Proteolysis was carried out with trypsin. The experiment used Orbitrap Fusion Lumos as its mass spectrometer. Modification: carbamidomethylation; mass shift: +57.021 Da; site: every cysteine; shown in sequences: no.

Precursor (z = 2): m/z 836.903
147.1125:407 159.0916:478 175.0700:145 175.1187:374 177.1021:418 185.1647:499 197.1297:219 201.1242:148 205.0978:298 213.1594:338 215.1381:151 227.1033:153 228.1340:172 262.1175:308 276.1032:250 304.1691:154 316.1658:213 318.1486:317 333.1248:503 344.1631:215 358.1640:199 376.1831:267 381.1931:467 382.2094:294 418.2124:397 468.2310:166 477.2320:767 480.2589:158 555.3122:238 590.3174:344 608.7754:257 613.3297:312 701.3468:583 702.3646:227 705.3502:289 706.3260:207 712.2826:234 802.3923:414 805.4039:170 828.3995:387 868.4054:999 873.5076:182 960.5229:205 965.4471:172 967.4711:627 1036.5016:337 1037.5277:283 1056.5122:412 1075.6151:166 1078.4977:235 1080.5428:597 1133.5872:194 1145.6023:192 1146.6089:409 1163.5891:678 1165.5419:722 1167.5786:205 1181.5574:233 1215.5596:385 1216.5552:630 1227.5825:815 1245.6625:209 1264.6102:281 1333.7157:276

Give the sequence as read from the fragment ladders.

The uncharged mass of the precursor at m/z 836.903 (2+) is 1671.791 Da.

Reading from the C-terminal end, the y series starts at water plus a proton (19.018):
y1 147.1125: +128.0947 = K
y3 376.1831: +229.0706 = a gap that fits D + N (order open)
y4 477.2320: +101.0489 = T
y5 590.3174: +113.0854 = L/I
y6 705.3502: +115.0328 = D
y7 868.4054: +163.0552 = Y
y8 967.4711: +99.0657 = V
y9 1080.5428: +113.0717 = L/I
y10 1227.5825: +147.0397 = M(+15.99)
Subtracting the last y ion from MH+: 445.22 = an unresolved gap

b ions in order from the N-terminus, measured from a proton (1.007):
b ion 276.1032: +275.0959 = a gap that fits M(+15.99) + Q (order open)
b ion 333.1248: +57.0216 = G
b ion 706.3260: +373.2012 = an unresolved gap
b ion 805.4039: +99.0779 = V

Across the two ladders, b 333.1248 to the complement of y 1227.5825: 113.10 = L/I

From these steps alone: [275.0959 Da]GLM[+15.9949]LVYDLT[229.0706 Da]K. L stands for leucine or isoleucine, which have the same mass.

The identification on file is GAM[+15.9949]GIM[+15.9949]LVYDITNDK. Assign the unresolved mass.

275.0959 Da is GAM[+15.9949], whose residues add up to 275.094.
229.0706 Da is ND, whose residues add up to 229.070.
Whole peptide: calculated 1671.785 Da, measured 1671.791.

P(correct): 0.99
Fragment ions: y1 147.1125, y3 376.1831, y4 477.2320, y5 590.3174, y6 705.3502, y7 868.4054, y8 967.4711, y9 1080.5428, y10 1227.5825, b3 276.1032, b4 333.1248, b7 706.3260, b8 805.4039, y10-CH4SO 1163.5891, b5-CH4SO 382.2094, prec-NH3²⁺ 828.3995, internal M[+15.9949]GI 318.1486